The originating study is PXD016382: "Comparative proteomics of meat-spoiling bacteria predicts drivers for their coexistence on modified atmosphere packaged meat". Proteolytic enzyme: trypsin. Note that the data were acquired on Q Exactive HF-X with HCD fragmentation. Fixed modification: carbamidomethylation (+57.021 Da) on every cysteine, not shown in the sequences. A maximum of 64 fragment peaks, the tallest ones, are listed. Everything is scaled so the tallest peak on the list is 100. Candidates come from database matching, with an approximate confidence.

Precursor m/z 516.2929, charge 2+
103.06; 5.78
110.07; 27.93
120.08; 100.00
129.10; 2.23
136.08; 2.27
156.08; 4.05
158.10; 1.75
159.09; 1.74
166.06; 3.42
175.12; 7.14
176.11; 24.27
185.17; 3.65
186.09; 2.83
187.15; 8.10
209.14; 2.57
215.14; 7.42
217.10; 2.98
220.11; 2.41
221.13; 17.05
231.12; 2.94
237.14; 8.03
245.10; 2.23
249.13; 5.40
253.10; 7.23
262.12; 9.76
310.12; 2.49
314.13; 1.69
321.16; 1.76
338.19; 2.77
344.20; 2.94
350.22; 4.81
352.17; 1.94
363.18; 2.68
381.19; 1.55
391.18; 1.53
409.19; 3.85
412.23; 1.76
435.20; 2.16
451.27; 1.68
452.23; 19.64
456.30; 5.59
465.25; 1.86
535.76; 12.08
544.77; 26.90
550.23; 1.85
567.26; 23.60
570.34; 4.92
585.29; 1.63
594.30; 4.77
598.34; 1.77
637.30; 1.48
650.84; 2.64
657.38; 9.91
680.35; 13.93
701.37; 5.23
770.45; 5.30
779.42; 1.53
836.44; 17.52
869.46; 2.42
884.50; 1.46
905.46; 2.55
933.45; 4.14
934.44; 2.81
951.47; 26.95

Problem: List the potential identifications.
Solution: {"FNISNPIAR": "99%"}

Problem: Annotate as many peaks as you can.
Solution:
- 120.08: imm. F
- 657.38: y6
- 262.12: b2
- 175.12: y1
- 456.30: y4
- 570.34: y5
- 245.10: b2-NH3
- 158.10: y1-NH3
- 884.50: y8

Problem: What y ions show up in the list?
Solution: y1, y4, y5, y6 and y8.

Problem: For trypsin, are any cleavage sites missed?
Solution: Count: 0.

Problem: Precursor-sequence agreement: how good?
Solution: Using the theoretical m/z of 516.2853, one obtains an error of +14.8 ppm.

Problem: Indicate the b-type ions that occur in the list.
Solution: b2.